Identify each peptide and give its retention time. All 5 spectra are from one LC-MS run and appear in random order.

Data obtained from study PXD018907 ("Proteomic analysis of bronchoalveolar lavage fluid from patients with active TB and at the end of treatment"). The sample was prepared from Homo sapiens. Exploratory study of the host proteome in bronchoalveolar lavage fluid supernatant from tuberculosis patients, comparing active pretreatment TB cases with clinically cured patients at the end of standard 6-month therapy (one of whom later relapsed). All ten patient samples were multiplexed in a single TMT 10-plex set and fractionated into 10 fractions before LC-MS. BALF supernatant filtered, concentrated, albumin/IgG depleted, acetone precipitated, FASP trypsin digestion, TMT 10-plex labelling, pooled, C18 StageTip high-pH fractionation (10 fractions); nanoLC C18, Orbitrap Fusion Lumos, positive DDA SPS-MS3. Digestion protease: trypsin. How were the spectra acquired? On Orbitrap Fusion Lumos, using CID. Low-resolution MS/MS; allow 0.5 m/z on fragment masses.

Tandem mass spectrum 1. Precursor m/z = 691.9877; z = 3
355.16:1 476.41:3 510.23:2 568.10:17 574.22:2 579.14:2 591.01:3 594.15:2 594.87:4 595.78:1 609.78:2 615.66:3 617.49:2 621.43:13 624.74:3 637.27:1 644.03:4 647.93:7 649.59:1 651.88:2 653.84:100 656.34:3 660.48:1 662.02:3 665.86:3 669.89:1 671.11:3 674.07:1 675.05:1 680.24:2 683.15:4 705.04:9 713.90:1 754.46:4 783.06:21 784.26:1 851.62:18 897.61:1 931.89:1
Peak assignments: 705.04 -> y9++, 754.46 -> y10++, 783.06 -> y11++, 851.62 -> y12++, 568.10 -> y12+++, 621.43 -> y13+++, 653.84 -> y14+++, 591.01 -> b10++
Proposed sequence: DPC(+57.02)HGVTC(+57.02)RPQETC(+57.02)K(+229.16)
How sure: very high
Runners-up: none in contention
tR = 29.4 min

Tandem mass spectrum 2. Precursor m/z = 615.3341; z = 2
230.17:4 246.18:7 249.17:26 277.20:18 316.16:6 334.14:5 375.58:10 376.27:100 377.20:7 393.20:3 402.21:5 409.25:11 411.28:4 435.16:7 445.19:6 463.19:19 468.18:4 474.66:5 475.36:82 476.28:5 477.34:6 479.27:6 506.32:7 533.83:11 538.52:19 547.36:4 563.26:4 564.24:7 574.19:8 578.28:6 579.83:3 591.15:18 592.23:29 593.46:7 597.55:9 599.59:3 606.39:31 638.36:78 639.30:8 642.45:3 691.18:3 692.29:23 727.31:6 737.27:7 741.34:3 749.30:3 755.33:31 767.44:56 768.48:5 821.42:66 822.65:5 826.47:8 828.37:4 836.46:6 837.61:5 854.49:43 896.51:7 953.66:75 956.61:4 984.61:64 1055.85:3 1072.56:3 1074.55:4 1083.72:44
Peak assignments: 376.27 -> y1+, 475.36 -> y2+, 638.36 -> y3+, 767.44 -> y4+, 896.51 -> y5+, 953.66 -> y6+, 477.34 -> y6++, 533.83 -> y7++, 277.20 -> b2+, 334.14 -> b3+, 463.19 -> b4+, 592.23 -> b5+, 755.33 -> b6+, 854.49 -> b7+, 316.16 -> b3-H2O+, 445.19 -> b4-H2O+, 574.19 -> b5-H2O+, 737.27 -> b6-H2O+, 836.46 -> b7-H2O+, 249.17 -> a2+, 564.24 -> a5+, 727.31 -> a6+, 826.47 -> a7+, 606.39 -> precursor-H2O++, 377.20 -> y1+ isotope, 476.28 -> y2+ isotope, 639.30 -> y3+ isotope, 768.48 -> y4+ isotope
Proposed sequence: YLGEEYVK(+229.16)
How sure: very high
Runners-up: none in contention
tR = 58.9 min

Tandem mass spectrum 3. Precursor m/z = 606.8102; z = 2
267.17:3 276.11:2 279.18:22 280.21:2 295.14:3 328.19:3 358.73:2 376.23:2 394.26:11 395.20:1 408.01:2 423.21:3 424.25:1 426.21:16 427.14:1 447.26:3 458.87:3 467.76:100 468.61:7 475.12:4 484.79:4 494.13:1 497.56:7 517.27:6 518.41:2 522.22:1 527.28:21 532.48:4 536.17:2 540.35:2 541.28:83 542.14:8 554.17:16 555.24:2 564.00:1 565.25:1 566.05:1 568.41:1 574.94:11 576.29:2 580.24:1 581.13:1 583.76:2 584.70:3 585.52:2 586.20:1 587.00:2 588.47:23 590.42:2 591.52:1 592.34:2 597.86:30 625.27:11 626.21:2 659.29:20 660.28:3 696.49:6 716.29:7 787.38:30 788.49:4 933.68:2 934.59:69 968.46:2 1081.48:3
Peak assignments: 279.18 -> y2+, 426.21 -> y3+, 554.17 -> y5+, 625.27 -> y6+, 696.49 -> y7+, 517.27 -> b3+, 588.47 -> b4+, 659.29 -> b5+, 716.29 -> b6+, 787.38 -> b7+, 934.59 -> b8+, 1081.48 -> b9+, 597.86 -> precursor-H2O++, 427.14 -> y3+ isotope, 518.41 -> b3+ isotope, 555.24 -> y5+ isotope, 626.21 -> y6+ isotope, 660.28 -> b5+ isotope, 788.49 -> b7+ isotope
Proposed sequence: (+229.16)-GTEAAGAM(+15.99)FL
How sure: very high
Runners-up: none in contention
tR = 76.9 min

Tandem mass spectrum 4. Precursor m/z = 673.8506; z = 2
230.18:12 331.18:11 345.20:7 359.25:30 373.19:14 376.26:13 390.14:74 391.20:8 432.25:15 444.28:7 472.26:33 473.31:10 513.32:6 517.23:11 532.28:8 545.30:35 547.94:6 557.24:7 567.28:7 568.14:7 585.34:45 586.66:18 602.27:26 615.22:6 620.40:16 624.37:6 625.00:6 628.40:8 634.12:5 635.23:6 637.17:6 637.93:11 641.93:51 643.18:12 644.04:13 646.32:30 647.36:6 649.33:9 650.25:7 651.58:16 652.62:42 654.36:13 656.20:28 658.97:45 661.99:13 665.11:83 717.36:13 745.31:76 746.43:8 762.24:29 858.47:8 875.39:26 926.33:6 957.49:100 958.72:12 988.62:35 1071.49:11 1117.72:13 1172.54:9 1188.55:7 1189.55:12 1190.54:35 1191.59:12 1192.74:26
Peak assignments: 390.14 -> y3+, 602.27 -> y5+, 762.24 -> y6+, 875.39 -> y7+, 988.62 -> y8+, 359.25 -> b1+, 472.26 -> b2+, 585.34 -> b3+, 745.31 -> b4+, 957.49 -> b6+, 1071.49 -> b7+, 1172.54 -> b8+, 373.19 -> y3-NH3+, 567.28 -> b3-H2O+, 331.18 -> a1+, 444.28 -> a2+, 557.24 -> a3+, 717.36 -> a4+, 665.11 -> precursor-H2O++, 391.20 -> y3+ isotope, 473.31 -> b2+ isotope, 746.43 -> b4+ isotope
Proposed sequence: (+229.16)-ELLC(+57.02)PDNTR
How sure: very high
Runners-up: none in contention
tR = 53.0 min

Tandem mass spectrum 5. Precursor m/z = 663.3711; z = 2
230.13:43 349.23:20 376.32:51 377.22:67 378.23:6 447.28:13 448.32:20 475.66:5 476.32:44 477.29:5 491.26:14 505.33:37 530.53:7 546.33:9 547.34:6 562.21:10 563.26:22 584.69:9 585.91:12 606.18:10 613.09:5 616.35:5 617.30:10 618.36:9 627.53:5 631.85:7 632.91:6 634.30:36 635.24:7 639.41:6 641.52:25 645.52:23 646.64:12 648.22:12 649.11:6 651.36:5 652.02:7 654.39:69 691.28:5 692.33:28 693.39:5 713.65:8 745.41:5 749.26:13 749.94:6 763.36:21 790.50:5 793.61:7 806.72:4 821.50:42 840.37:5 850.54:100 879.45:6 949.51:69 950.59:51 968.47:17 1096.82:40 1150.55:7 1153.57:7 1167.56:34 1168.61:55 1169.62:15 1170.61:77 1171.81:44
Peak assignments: 376.32 -> y1+, 505.33 -> y2+, 634.30 -> y3+, 763.36 -> y4+, 850.54 -> y5+, 949.51 -> y6+, 377.22 -> b1+, 476.32 -> b2+, 563.26 -> b3+, 692.33 -> b4+, 821.50 -> b5+, 616.35 -> y3-H2O+, 617.30 -> y3-NH3+, 745.41 -> y4-H2O+, 546.33 -> b3-NH3+, 349.23 -> a1+, 448.32 -> a2+, 654.39 -> precursor-H2O++, 378.23 -> b1+ isotope, 477.29 -> b2+ isotope, 635.24 -> y3+ isotope, 693.39 -> b4+ isotope, 950.59 -> y6+ isotope
Proposed sequence: (+229.16)-FVSEEEK(+229.16)
How sure: very high
Runners-up: none in contention
tR = 53.0 min